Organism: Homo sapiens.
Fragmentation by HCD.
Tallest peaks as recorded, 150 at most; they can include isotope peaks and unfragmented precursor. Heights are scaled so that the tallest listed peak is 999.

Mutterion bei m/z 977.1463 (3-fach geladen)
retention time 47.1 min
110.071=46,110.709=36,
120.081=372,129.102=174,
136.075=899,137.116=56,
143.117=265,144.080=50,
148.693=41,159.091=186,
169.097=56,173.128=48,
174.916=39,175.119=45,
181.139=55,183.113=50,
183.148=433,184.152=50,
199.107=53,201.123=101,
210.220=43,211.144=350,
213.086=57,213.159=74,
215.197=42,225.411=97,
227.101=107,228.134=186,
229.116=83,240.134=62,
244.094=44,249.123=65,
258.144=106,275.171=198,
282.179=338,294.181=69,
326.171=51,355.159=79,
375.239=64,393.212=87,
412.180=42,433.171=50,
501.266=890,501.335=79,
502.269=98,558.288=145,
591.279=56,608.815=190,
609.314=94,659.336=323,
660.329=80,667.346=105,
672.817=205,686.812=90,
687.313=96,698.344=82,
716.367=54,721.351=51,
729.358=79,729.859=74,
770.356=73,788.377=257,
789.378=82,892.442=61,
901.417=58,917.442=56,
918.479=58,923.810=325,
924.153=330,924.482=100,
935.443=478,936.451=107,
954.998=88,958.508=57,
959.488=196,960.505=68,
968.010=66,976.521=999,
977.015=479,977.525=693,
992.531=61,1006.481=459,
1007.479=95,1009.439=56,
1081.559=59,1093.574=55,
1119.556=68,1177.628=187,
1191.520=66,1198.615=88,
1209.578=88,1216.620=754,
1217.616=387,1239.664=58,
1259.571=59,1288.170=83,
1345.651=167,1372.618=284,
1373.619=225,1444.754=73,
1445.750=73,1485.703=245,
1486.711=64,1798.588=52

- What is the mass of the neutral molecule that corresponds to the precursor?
  Using (m/z − 1.00728) × 3, the mass is 2928.417 Da.

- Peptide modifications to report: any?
  No modification to report.

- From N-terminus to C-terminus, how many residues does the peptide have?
  Number of residues: 25.

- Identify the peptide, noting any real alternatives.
    ISYGPDWKDFYIVEPLAFEGTPEQK, probability 98%

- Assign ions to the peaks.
  120.081 immonium F, 129.102 y1-H2O, 136.075 immonium Y, 159.091 immonium W, 173.128 a2, 183.113 b2-H2O, 183.148 int. PL-CO, 184.152 int. PL-CO isotope, 199.107 int. TP, 201.123 b2, 211.144 int. PL, 213.086 int. PD, 213.159 int. IV, 227.101 int. EP, 229.116 int. VE, 258.144 y2-NH3, 275.171 y2, 282.179 int. PLA, 326.171 int. VEP, 355.159 int. PEQ, 433.171 int. YGPD, 501.266 y4, 502.269 y4 isotope, 558.288 int. PLAFE, 608.815 y11^2, 609.314 y11^2 isotope, 659.336 y6, 686.812 b11^2, 687.313 b11^2 isotope, 788.377 y7, 789.378 y7 isotope, 917.442 y8-H2O, 935.443 y8, 936.451 y8 isotope, 1006.481 y9, 1007.479 y9 isotope, 1119.556 y10, 1198.615 y11-H2O, 1216.620 y11, 1217.616 y11 isotope, 1345.651 y12, 1372.618 b11, 1373.619 b11 isotope, 1485.703 b12, 1486.711 b12 isotope

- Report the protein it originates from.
  Beta-hexosaminidase subunit alpha (HEXA, P06865), residues 425 to 449.

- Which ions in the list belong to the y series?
  y2, y4, y6, y7, y8, y9, y10, y11 and y12.

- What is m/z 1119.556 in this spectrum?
  Ion y10 is the peak at m/z 1119.556: the last 10 residues (LAFEGTPEQK), charge 1+.

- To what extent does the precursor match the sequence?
  With a calculated m/z of 977.1480, the error comes to -1.7 ppm.